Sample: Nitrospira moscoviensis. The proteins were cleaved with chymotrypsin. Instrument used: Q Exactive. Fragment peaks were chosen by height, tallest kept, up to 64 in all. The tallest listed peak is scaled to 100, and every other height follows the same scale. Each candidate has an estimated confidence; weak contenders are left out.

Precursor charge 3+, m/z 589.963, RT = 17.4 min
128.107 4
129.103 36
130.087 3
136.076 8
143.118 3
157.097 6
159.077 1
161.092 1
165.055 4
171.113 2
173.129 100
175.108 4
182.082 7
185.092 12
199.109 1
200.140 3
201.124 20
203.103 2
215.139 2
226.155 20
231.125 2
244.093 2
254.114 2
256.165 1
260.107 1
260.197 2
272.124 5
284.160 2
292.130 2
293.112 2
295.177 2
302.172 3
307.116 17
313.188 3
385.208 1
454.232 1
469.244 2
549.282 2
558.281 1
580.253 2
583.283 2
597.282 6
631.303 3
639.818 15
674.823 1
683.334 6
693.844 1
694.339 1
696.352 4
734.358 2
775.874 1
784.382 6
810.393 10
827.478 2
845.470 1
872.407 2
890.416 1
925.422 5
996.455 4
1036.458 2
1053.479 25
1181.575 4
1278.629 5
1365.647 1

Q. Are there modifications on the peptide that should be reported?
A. No modification to report.

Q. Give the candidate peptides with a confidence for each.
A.
* SLTTSPKGADNVRMQY, 99%

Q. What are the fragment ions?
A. 136.08 is Imm-Y | 157.10 is int(SP-CO) | 173.13 is a2 | 175.11 is int(TT-CO) | 182.08 is y1 | 185.09 is int(SP) | 201.12 is b2 | 203.10 is int(TT) | 215.14 is int(LT) | 226.16 is int(PK) | 244.09 is int(GAD) | 260.11 is int(MQ) | 284.16 is b3-H2O | 292.13 is y2-H2O | 293.11 is y2-NH3 | 295.18 is int(SPK-H2O) | 302.17 is b3 | 313.19 is int(SPK) | 385.21 is b4-H2O | 469.24 is int(PKGAD) | 580.25 is y4-NH3 | 583.28 is int(PKGADN) | 597.28 is y4 | 631.30 is y11-NH3^2 | 639.82 is y11^2 | 674.82 is y12-NH3^2 | 683.33 is y12^2 | 696.35 is y5 | 775.87 is y14-NH3^2 | 784.38 is y14^2 | 810.39 is y6 | 925.42 is y7 | 996.46 is y8 | 1036.46 is y9-NH3 | 1053.48 is y9 | 1181.58 is y10 | 1278.63 is y11